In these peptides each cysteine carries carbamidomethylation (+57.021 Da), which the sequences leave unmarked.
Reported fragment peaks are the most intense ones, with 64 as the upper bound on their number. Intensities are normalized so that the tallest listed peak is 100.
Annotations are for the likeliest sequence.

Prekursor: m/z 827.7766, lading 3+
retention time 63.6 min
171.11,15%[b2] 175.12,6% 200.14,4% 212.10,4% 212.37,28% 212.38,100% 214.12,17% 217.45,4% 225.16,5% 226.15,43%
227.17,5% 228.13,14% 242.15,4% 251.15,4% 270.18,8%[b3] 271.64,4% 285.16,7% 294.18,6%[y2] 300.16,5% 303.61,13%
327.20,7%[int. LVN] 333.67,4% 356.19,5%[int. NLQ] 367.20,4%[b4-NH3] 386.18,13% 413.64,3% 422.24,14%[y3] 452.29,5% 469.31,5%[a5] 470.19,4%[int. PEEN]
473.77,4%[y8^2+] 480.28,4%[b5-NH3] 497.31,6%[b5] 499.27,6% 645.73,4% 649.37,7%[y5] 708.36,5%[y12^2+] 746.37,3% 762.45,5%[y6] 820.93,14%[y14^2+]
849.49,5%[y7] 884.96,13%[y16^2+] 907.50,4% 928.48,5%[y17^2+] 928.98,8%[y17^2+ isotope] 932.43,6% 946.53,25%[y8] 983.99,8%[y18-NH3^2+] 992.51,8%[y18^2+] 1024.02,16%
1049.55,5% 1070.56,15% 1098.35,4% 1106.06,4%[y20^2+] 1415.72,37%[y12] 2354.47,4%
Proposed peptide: GLVNLQSGAPKPEENPSLNIQFK as its M+1 isotope
Probability: 90%
Monoisotopic mass: 2479.3071 Da; Cleavages seen: 13 of 22; Protein match: AP-3 complex subunit mu-1 (AP3M1, Q9Y2T2); Organism: Homo sapiens; Precursor neutral mass: 2480.308 Da (M+1 peak); Order taken from the database: G1-L2, N4-L5, G8-A9, P10-K11, P12-N15, N19-I20, F22-K23

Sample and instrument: Taxon: Homo sapiens. Sample details: strain: primary adipose-derived stem cells; medium: StemPro E8 serum- and albumin-free medium; time: 24 h preconditioning; method: nanoUPLC C18 reversed phase, Q Exactive Plus, positive mode, label-free. Cleavage enzyme: trypsin. Fragmentation technique: HCD.